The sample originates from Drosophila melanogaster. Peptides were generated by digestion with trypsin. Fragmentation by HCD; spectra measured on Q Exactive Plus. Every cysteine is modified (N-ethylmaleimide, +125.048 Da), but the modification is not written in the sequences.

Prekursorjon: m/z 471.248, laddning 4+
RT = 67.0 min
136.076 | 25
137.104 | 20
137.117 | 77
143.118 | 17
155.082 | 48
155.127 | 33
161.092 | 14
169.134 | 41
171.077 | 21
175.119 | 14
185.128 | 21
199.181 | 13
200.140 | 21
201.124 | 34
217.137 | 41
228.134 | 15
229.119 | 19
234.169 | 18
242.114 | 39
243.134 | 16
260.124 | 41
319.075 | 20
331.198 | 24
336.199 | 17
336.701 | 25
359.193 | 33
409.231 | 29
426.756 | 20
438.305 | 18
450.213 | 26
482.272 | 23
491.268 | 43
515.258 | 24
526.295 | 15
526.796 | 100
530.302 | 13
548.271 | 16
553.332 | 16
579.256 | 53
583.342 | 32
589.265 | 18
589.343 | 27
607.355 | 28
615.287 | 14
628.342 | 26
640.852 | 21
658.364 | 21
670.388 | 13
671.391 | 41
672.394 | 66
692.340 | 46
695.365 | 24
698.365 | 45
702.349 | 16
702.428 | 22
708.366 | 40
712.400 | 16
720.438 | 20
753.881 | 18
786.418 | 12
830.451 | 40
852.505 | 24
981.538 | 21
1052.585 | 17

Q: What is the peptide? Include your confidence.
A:
1) TSAVQDDIAEYK[+8.0142]DFK[+8.0142]K[+8.0142] 99%

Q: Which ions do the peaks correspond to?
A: 136.076 (immonium Y) | 137.117 (y1-H2O) | 155.127 (y1) | 161.092 (a2) | 171.077 (b2-H2O) | 242.114 (b3-H2O) | 260.124 (b3) | 331.198 (a4) | 359.193 (b4) | 426.756 (y6^2) | 438.305 (y3) | 482.272 (y7-H2O^2) | 526.796 (y8^2) | 553.332 (y4) | 583.342 (y9^2) | 640.852 (y10^2) | 698.365 (y11^2) | 753.881 (y12-NH3^2) | 852.505 (y6) | 1052.585 (y8)

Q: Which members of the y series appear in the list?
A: y1, y3, y4, y6, y8, y9, y10 and y11.

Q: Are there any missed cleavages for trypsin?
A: Count: 0.

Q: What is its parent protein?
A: SD08104p (CG9302, Q960C0), residues 22 to 37; it is shared, with other genes numbering 1.